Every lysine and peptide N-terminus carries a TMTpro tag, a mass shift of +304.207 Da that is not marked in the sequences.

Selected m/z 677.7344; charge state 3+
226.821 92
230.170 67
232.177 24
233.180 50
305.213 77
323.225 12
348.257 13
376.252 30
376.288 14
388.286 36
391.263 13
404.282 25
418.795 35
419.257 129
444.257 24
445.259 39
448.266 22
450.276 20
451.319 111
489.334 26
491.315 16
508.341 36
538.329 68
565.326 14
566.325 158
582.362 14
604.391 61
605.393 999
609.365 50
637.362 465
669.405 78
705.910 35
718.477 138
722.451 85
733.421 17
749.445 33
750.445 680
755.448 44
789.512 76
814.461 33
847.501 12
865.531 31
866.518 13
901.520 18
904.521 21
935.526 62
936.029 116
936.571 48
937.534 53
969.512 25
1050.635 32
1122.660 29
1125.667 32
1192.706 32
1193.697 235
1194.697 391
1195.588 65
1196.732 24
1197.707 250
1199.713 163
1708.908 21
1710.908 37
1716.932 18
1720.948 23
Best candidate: VKPEGSGFVIAYR
Estimated confidence: good, 90%
Molecular formula: C82[13C]14H153N19[15N]4O24
Error: +0.2 ppm
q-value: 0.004
Protein match: TsaA-like domain-containing protein (Bd1731, Q6MMA5)
Location: 195-207
Species: Bdellovibrio bacteriovorus
Neutral mass: 2030.181 Da
Annotated peaks: whole tag 305.213, a1 376.288, b1 404.282, b2++ 418.795, b8++ 705.910, b9++ 755.448, y12++ 814.461, b11++ 847.501, y9 969.512, y11 1195.588
Apparently also in the isolation window: NFALPGK, 2+, precursor 677.92. Ions: y1 451.319, y2 508.341, b2 566.325, y3 605.393, b3 637.362, y4 718.477, b4 750.445, y5 789.512, b6 904.521

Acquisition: Species sampled: Bdellovibrio bacteriovorus HD100. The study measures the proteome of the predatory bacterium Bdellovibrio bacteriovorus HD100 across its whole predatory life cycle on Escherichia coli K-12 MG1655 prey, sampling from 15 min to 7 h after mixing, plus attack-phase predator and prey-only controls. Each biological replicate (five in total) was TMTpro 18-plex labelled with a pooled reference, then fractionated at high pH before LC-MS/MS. Sample conditions: strain: HD100 and K-12 MG1655; material: cell pellet; genotype: wild type; medium: Ca/HEPES buffer. The enzyme used for digestion was trypsin. The mass spectrometer was Orbitrap Fusion Lumos.